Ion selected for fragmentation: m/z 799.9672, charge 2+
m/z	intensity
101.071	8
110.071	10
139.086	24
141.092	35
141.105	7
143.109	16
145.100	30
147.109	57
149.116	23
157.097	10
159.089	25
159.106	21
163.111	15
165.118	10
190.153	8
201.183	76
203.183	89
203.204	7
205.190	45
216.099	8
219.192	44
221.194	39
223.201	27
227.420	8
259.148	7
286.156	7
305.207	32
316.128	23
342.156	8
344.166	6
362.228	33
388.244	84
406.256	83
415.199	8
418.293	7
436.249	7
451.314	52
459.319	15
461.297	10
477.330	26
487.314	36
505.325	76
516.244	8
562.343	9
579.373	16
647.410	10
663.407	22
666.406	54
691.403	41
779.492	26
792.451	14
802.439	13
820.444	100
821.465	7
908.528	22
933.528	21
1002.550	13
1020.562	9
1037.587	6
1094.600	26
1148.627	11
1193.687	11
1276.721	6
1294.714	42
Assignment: [+304.2054]-TVWEISQK[+304.2054] [99%]
Molecular formula: C59[13C]14H119N17[15N]2O20
Theoretical neutral mass: 1597.9289 Da
Precursor error: -5.7 ppm
Share of listed intensity explained: 45%
Bonds covered: 7 of 7
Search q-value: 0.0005
Ions assigned:
m/z 820.444: b4
m/z 406.256: b1
m/z 505.325: b2
m/z 666.406: y3
m/z 451.314: y1
m/z 691.403: b3
m/z 487.314: b2-H2O
m/z 1094.600: y6
m/z 779.492: y4
m/z 477.330: a2
m/z 159.089: imm. W
m/z 316.128: int. WE
m/z 908.528: y5
m/z 663.407: a3
m/z 933.528: b5
m/z 579.373: y2
m/z 792.451: a4
m/z 802.439: b4-H2O
m/z 1002.550: b6-H2O
m/z 1193.687: y7
m/z 1148.627: b7
m/z 562.343: y2-NH3
m/z 1020.562: b6
m/z 516.244: int. WEIS
m/z 101.071: imm. Q

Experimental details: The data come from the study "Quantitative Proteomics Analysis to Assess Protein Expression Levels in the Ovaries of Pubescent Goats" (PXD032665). Species of origin: Capra hircus. Protein digestion was performed with trypsin. For these measurements the instrument was Q Exactive HF.